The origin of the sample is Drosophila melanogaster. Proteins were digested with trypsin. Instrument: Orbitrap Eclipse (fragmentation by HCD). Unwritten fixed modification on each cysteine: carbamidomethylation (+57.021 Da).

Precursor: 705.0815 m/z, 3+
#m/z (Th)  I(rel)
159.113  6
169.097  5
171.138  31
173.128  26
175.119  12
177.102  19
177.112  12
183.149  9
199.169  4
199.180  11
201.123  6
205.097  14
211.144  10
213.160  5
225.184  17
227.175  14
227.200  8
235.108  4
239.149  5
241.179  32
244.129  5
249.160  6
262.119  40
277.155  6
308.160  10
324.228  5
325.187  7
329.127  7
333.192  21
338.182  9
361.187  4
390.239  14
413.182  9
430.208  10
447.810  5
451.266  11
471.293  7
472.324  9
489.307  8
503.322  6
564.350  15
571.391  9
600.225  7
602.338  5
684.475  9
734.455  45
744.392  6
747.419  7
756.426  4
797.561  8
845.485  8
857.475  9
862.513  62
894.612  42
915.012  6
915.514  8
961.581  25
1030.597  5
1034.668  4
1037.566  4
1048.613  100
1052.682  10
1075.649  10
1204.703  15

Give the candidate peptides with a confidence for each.
LLYLVPACMGTPLLVALIR, 0.99

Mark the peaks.
175.12 is y1, 472.32 is y4, 571.39 is y5, 684.48 is y6, 797.56 is y7, 894.61 is y8, 447.81 is y8++, 1052.68 is y10, 756.43 is y14++, 227.18 is b2, 390.24 is b3, 503.32 is b4, 1034.67 is y10-H2O, 747.42 is y14-H2O++, 199.18 is a2, 324.23 is PLL internal, 329.13 is PAC internal, 489.31 is LYLV internal